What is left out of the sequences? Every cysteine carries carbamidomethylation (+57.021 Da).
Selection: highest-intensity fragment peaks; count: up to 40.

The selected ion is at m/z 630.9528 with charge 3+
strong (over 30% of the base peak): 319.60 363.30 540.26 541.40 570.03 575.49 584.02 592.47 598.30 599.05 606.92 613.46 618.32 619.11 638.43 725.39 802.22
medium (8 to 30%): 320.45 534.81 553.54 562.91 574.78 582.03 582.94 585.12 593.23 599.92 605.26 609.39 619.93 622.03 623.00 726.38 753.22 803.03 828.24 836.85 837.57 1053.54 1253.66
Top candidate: AFTGREFDELSPS[Phospho]AQR
Estimated probability: 0.85
Could also be: n/a
Modifications: phosphorylation on S13
Elemental formula: C78H120N23O30P
Calculated mass: 1889.8309 Da
Intensity explained: 28%
Species: Mus musculus
Order taken from the database: A1-F2, T3-E9, P12-R16
Peak annotations: [(363.30, "y6++"), (584.02, "b10++"), (598.30, "prec-H3PO4+++"), (638.43, "y5"), (725.39, "y6"), (726.38, "y6 isotope"), (828.24, "y14-H2O++"), (836.85, "y14++"), (1053.54, "b9"), (1253.66, "b11")]

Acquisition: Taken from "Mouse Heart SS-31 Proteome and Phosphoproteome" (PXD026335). The specimen is from Mus musculus. The sample: material: heart; extract: phosphopeptide enrichment (Fe-IMAC); method: LTQ Orbitrap Velos, CID ion trap MS/MS. The digest was prepared with trypsin. How were the ions fragmented? By CID. Fragment tolerance: 0.5 m/z.